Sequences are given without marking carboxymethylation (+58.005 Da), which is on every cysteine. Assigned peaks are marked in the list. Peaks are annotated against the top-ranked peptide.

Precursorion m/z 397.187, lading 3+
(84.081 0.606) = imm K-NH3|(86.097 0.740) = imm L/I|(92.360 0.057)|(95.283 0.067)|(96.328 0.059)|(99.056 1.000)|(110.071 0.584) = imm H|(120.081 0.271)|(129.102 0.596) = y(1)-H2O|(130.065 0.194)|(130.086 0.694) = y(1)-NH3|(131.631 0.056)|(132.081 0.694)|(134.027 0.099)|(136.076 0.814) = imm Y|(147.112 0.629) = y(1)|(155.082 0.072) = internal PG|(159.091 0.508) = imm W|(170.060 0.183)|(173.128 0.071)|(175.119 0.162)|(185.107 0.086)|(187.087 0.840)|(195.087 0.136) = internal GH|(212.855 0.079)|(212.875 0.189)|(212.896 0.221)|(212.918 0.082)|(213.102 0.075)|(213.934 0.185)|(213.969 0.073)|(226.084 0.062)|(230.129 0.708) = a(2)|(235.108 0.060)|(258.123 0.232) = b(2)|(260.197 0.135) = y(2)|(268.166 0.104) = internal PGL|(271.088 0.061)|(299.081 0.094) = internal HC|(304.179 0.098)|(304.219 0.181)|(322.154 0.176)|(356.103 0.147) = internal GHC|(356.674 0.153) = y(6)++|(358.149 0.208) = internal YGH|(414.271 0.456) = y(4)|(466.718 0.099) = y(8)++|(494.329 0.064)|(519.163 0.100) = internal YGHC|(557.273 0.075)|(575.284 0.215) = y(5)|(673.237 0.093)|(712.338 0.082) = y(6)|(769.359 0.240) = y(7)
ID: AWYGHCPGLK (99%)
Share of listed intensity explained: 60%; Bonds covered: 7 of 9

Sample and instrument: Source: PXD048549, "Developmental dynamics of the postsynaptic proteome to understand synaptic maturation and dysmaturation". The study covers Callithrix jacchus and Mus musculus. Conditions of this sample: health: normal; time: adult; extract: postsynaptic density fraction. Enzymatic digestion was performed using trypsin. Acquisition details: instrument Q Exactive HF-X, fragmentation HCD.